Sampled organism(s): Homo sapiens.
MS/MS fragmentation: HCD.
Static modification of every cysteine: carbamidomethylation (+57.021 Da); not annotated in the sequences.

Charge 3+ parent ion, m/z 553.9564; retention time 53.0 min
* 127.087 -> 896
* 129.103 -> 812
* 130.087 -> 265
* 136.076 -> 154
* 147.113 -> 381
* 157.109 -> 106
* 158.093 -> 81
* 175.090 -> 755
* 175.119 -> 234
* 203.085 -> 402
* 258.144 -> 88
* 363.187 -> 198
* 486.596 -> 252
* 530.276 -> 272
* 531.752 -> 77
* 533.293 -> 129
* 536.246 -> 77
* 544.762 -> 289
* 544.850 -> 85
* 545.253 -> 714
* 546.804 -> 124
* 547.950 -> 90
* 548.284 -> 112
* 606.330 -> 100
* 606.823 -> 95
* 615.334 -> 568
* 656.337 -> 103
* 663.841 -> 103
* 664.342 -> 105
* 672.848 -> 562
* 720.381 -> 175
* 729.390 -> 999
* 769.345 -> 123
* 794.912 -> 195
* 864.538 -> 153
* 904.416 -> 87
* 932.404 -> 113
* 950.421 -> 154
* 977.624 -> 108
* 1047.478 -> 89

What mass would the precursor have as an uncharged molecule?
The neutral mass is 1658.847 Da, from (m/z − 1.00728) × 3.

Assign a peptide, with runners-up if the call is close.
AMLDHSRSTKAVSEK, probability 0.99

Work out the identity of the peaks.
147.11 → y1+
363.19 → y3+
533.29 → y5+
546.80 → y10++
615.33 → y11++
672.85 → y12++
729.39 → y13++
486.60 → y13+++
794.91 → y14++
530.28 → y14+++
203.09 → b2+
129.10 → y1-H2O+
130.09 → y1-NH3+
258.14 → y2-H2O+
606.33 → y11-H2O++
606.82 → y11-NH3++
663.84 → y12-H2O++
720.38 → y13-H2O++
175.09 → a2+
547.95 → precursor-H2O+++
548.28 → precursor-NH3+++
664.34 → y12-H2O++ isotope